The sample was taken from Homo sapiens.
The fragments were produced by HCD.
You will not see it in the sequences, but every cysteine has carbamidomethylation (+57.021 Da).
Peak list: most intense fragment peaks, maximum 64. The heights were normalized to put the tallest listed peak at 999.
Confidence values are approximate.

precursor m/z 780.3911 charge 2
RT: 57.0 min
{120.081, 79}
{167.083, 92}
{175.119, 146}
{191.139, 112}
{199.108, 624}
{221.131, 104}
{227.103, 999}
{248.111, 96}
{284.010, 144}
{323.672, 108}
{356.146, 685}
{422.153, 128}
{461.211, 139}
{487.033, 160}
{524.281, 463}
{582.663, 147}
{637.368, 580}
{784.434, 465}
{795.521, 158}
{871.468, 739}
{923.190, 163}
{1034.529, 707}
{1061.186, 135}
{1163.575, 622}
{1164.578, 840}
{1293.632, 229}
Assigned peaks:
175.12: y1 +R
524.28: y4 +TTF
637.37: y5 +L
784.43: y6 +F
871.47: y7 +S
1034.53: y8 +Y
1163.58: y9 +E
199.11: PE-CO internal
227.10: PE internal
356.15: PEE internal
422.15: EEY internal
120.08: Imm-F
1164.58: y9 isotope
Putative peptide: GLPEEYSFLTTFR (0.99)
Calculated monoisotopic mass: 1558.7668 Da
Explained intensity: 80%
Bonds covered: 7 of 12
From protein: Collagen alpha-1(IX) chain (COL9A1, P20849)